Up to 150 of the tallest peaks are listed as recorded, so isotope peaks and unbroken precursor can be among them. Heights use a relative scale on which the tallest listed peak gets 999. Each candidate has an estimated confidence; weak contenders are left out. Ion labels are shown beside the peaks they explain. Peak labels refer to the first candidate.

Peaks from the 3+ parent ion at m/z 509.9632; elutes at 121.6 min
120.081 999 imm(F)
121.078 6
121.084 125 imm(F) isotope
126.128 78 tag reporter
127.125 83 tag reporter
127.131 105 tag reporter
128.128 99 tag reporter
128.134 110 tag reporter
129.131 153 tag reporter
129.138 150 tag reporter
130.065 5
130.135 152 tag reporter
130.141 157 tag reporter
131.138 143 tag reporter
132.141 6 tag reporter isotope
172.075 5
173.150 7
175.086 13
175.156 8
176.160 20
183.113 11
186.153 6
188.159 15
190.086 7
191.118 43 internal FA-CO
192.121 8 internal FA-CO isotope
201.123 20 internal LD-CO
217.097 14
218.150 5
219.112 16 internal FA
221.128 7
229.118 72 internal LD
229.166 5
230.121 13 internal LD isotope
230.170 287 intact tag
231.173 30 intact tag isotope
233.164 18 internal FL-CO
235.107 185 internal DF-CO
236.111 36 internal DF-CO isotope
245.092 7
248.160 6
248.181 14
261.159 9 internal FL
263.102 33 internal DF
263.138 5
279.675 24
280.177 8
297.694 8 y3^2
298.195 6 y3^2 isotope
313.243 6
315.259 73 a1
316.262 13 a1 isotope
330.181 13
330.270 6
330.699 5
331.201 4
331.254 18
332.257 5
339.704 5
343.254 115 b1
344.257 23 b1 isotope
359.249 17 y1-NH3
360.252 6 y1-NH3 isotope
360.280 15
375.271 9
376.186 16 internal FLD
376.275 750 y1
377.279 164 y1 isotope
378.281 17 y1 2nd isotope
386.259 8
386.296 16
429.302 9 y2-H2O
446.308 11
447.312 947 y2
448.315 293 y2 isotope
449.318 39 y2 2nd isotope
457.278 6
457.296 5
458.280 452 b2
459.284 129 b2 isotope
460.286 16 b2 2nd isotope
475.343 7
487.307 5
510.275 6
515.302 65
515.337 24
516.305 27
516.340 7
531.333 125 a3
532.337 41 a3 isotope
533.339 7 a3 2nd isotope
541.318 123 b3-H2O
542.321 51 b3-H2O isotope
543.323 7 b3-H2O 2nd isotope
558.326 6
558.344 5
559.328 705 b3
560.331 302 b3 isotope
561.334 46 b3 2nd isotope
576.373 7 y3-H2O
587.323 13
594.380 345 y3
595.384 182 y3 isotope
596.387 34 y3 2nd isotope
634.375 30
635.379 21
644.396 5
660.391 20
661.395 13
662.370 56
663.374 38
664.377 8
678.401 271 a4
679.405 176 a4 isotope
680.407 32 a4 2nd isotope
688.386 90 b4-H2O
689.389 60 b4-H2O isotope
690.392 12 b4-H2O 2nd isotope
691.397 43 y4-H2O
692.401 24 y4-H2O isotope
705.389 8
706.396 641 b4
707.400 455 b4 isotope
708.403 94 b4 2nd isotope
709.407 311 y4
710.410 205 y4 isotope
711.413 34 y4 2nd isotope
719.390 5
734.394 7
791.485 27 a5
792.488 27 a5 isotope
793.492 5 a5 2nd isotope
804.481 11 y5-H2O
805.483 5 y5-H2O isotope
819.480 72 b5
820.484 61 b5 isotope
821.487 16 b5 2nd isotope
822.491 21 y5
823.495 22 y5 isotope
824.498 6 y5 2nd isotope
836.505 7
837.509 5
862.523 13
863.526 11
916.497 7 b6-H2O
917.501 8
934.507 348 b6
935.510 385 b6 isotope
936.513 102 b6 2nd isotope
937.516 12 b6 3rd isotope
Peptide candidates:
1) [TMT6plex]-IDTFLDFAK[TMT6plex] (prob. 99%)
Explained intensity: 94%
Bonds covered: 8 of 8
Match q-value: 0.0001
Protein: Alpha-mannosidase (LManII, Q9VKV1)
Residues: 276-284
Measured neutral mass: 1526.868 Da
Residues whose order the peaks leave open: none

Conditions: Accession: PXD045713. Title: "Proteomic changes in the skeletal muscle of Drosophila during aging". The sample originates from Drosophila melanogaster. Sample details: run type: fraction series; strain: w1118; material: thorax (skeletal muscle), male; mixed conditions: age 1 week and 8 weeks; fraction: 6. For digestion, trypsin was used. Mass spectrometer: Orbitrap Fusion. Fragmentation method: HCD.